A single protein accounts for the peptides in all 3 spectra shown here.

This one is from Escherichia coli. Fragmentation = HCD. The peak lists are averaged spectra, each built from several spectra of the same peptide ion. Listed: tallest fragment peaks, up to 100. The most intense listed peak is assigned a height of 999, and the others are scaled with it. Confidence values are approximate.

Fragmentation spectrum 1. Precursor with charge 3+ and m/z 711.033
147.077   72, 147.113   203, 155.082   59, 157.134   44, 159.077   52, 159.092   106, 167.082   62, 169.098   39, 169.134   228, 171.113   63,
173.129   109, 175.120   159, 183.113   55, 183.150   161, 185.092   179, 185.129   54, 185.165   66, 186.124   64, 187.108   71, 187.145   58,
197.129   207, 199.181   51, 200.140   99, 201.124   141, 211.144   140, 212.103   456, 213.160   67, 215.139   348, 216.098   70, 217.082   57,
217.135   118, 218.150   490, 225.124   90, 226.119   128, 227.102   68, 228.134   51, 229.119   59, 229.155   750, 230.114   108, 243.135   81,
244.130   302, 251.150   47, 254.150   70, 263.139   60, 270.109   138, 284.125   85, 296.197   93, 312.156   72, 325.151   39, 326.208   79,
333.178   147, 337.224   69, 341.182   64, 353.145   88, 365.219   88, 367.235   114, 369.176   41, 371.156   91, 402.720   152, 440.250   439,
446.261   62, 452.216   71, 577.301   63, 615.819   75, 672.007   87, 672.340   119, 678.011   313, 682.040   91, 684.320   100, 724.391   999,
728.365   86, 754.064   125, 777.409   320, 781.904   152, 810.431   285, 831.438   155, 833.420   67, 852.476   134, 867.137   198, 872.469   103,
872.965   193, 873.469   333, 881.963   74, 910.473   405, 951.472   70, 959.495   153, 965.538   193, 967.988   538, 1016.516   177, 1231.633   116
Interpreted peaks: [(724.391, "y(13)++"), (967.988, "y(18)++"), (218.150, "y(2)"), (910.473, "y(17)++"), (873.469, "y(16)-H2O++ isotope"), (678.011, "y(19)+++"), (244.130, "TAA internal"), (169.134, "a(2)"), (197.129, "b(2)"), (147.113, "y(1)"), (872.965, "y(16)-H2O++"), (1016.516, "y(19)++"), (831.438, "y(15)++"), (781.904, "y(14)++"), (333.178, "y(3)"), (201.124, "y(2)-NH3"), (270.109, "PDG internal"), (226.119, "TAA-H2O internal"), (684.320, "b(7)"), (200.140, "y(2)-H2O"), (371.156, "PDGT internal"), (881.963, "y(16)++"), (312.156, "b(3)"), (452.216, "b(5)-H2O"), (833.420, "y(8)"), (341.182, "a(4)"), (577.301, "y(5)"), (446.261, "y(4)"), (369.176, "b(4)")]
First choice: VPDGTVDPFRLTAANMLDAK (high)

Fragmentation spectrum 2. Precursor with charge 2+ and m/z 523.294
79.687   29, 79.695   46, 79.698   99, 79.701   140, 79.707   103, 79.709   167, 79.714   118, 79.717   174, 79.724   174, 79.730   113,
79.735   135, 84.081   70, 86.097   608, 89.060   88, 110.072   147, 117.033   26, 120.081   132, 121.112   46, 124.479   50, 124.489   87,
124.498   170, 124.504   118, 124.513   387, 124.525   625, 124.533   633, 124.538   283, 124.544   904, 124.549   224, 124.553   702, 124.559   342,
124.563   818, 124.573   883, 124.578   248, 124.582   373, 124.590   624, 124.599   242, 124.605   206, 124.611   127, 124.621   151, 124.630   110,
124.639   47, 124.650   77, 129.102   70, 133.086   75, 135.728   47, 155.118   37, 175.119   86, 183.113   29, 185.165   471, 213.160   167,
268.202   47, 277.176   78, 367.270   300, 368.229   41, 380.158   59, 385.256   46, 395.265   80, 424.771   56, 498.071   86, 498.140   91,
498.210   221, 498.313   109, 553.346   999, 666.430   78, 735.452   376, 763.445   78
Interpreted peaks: [(553.346, "y(5)"), (86.097, "imm L/I"), (185.165, "a(2)"), (735.452, "y(7)-H3PO4"), (213.160, "b(2)"), (175.119, "y(1)"), (395.265, "b(4)-H3PO4"), (277.176, "y(5)++"), (666.430, "y(6)"), (380.158, "b(3)"), (424.771, "y(8)-H3PO4++"), (385.256, "y(3)"), (368.229, "y(3)-NH3")]
First choice: VIS(+79.97)LPAPLR (high)

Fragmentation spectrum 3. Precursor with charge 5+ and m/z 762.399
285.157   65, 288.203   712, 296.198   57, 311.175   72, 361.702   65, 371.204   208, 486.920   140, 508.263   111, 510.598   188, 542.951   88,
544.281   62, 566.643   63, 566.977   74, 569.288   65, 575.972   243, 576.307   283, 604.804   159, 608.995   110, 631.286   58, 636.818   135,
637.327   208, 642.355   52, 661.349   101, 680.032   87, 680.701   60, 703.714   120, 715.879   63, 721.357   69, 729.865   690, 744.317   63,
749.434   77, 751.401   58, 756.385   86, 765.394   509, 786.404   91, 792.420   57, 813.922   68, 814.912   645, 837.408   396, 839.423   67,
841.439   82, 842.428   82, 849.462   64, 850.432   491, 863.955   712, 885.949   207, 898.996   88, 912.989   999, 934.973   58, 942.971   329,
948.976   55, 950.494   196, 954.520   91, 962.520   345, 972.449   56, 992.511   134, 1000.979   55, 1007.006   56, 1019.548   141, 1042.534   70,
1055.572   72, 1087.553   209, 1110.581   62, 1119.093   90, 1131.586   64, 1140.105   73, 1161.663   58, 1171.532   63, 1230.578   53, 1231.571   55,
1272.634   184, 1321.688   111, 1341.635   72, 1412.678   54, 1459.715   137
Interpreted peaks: [(912.989, "b(17)++"), (288.203, "y(2)"), (814.912, "y(14)++"), (765.394, "b(14)++"), (850.432, "y(15)++"), (837.408, "y(7)"), (962.520, "b(18)++"), (942.971, "y(17)++"), (576.307, "b(16)+++ isotope"), (575.972, "b(16)+++"), (1087.553, "y(9)"), (637.327, "y(5)"), (371.204, "b(3)"), (885.949, "y(16)++"), (950.494, "y(8)"), (510.598, "b(14)+++"), (1272.634, "y(11)"), (604.804, "b(11)++"), (1019.548, "b(19)++"), (486.920, "b(13)+++"), (636.818, "y(11)++"), (992.511, "y(18)++"), (703.714, "b(20)+++"), (1321.688, "b(12)"), (508.263, "b(4)"), (608.995, "b(17)+++"), (661.349, "b(12)++"), (786.404, "y(13)++"), (1119.093, "b(22)++"), (542.951, "b(15)+++"), (680.032, "b(19)+++"), (756.385, "b(14)-H2O++"), (1140.105, "y(21)++"), (311.175, "b(5)++"), (721.357, "b(13)-NH3++"), (813.922, "b(15)++"), (361.702, "b(6)++"), (569.288, "b(10)++"), (285.157, "VNA internal"), (1131.586, "y(21)-NH3++"), (544.281, "y(9)++"), (1110.581, "b(22)-NH3++"), (296.198, "PVV internal")]
First choice: VRN(+0.98)HLTGETQALHAPVVVNAAGIWGQHIAEYADLR (high)

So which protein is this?
Anaerobic glycerol-3-phosphate dehydrogenase subunit A (glpA, P0A9C0).

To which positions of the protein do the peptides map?
VPDGTVDPFRLTAANMLDAK (143-162), VRNHLTGETQALHAPVVVNAAGIWGQHIAEYADLR (189-223), VISLPAPLR (400-408).

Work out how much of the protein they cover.
The protein has 542 residues and they cover 64 of them (12%).